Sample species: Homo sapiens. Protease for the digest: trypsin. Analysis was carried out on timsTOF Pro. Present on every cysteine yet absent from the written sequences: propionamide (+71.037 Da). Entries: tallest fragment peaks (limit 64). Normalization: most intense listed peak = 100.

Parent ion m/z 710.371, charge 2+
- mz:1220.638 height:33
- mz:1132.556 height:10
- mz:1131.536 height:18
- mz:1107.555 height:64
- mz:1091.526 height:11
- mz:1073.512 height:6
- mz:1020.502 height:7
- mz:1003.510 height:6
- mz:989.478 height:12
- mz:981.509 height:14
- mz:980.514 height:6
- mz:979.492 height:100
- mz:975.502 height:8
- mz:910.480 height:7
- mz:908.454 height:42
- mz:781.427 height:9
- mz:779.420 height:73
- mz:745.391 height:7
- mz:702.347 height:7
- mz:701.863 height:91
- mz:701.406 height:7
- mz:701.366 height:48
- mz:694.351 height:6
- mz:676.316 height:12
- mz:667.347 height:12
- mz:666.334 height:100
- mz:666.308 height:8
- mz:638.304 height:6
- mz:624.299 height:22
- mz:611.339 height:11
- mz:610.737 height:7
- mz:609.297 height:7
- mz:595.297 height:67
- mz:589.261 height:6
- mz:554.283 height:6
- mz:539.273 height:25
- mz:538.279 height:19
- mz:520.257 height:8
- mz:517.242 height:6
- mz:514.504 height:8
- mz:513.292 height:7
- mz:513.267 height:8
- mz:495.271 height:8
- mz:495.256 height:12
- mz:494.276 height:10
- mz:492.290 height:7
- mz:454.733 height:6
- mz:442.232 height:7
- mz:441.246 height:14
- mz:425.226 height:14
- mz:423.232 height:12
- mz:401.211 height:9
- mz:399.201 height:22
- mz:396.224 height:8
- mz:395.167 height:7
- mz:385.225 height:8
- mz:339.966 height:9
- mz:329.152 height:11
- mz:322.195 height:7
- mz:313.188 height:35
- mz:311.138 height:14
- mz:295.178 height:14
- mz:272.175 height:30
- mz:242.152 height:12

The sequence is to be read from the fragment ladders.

At charge 2+, a precursor m/z of 710.371 gives a neutral mass of 1418.727 Da.

From a start of water plus a proton (19.018), the y ions read from the C-terminal end:
y2 272.175: +253.157 = a gap that may be P + R (this step gives no order)
y3 401.211: +129.036 = E
y4 538.279: +137.068 = H
y5 595.297: +57.018 = G
y6 666.334: +71.037 = A
y7 779.420: +113.086 = L/I
y8 908.454: +129.034 = E
y9 979.492: +71.038 = A
y10 1107.555: +128.063 = Q
y11 1220.638: +113.083 = L/I
From the end of the y ladder to the whole peptide (MH+): 199.10 = a gap that may be A + Q (this step gives no order)

b ladder, read from the N-terminal end, beginning with a proton (1.007):
b(n) 313.188: +312.181 = a stretch of undetermined residues
b(n) 441.246: +128.058 = Q

From these steps alone: <199.10>LQAELAGHE<253.157>. I and L are not distinguished.

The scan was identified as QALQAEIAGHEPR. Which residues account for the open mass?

QA weighs 199.096, for the gap of 199.10.
PR weighs 253.154, for the gap of 253.157.
Peptide mass: 1418.727 Da (calculated).

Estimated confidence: 0.99
Labelled peaks: y2 at 272.175, y3 at 401.211, y4 at 538.279, y5 at 595.297, y6 at 666.334, y7 at 779.420, y8 at 908.454, y8^2 at 454.733, y9 at 979.492, y10 at 1107.555, y10^2 at 554.283, y11 at 1220.638, b3 at 313.188, b4 at 441.246, y4-H2O at 520.257, b3-H2O at 295.178, b4-H2O at 423.232, b5-H2O at 494.276, b5-NH3 at 495.256, b6-NH3 at 624.299, b11-NH3 at 1131.536, precursor-H2O^2 at 701.366, precursor-NH3^2 at 701.863, internal LQ at 242.152, internal AGHE at 395.167, internal LQAE at 442.232